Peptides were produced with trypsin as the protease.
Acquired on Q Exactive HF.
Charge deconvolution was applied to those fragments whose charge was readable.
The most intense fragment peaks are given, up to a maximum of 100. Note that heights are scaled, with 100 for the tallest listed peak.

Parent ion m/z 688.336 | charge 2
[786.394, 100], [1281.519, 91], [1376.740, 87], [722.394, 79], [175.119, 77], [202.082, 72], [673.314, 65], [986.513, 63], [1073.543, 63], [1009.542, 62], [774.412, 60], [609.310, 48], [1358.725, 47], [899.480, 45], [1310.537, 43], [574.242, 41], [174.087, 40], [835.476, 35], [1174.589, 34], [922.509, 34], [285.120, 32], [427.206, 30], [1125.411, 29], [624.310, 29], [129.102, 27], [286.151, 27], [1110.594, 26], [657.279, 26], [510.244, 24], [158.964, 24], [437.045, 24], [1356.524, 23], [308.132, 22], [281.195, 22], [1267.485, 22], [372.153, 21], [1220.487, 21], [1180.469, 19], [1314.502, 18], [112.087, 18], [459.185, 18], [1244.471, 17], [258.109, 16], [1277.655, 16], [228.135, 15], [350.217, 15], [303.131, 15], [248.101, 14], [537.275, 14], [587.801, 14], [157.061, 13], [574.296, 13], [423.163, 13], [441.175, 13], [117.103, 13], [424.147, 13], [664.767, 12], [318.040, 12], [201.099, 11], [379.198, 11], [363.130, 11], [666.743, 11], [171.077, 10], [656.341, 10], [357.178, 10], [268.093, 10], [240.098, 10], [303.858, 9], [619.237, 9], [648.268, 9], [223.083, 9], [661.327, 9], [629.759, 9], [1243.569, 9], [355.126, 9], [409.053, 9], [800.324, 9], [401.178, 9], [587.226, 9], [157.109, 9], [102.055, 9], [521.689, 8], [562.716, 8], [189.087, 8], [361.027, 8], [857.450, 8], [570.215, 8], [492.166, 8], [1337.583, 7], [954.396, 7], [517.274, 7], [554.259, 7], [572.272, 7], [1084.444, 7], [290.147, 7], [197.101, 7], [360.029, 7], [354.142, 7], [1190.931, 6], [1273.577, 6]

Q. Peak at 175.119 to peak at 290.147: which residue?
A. The interval measures 115.028 and matches aspartate (D), residue mass 115.027.

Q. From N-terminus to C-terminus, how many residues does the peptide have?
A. Length: 12 residues.

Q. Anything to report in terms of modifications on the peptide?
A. Yes, specifically oxidation on M9.

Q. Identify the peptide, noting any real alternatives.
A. NSTSSIIVM(ox)HDR (prob. 99%)

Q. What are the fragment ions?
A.
- y1, 175.119
- y2, 290.147
- y3, 427.206
- y4, 574.242
- y5, 673.314
- y6, 786.394
- y7, 899.480
- y8, 986.513
- y9, 1073.543
- y9 2+, 537.275
- y10, 1174.589
- y10 2+, 587.801
- b2, 202.082
- b3, 303.131
- y1-H2O, 157.109
- y4-CH4SO, 510.244
- y5-CH4SO, 609.310
- y6-CH4SO, 722.394
- y7-CH4SO, 835.476
- y8-CH4SO, 922.509
- y9-CH4SO, 1009.542
- y10-CH4SO, 1110.594
- b3-H2O, 285.120
- b4-H2O, 372.153
- b5-H2O, 459.185
- b6-H2O, 572.272
- a2, 174.087
- parent-CH4SO 2+, 656.341
- Imm-R-NH3, 112.087

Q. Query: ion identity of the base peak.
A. That peak, m/z 786.394, is y6: the last 6 residues (IVMHDR), charge 1+.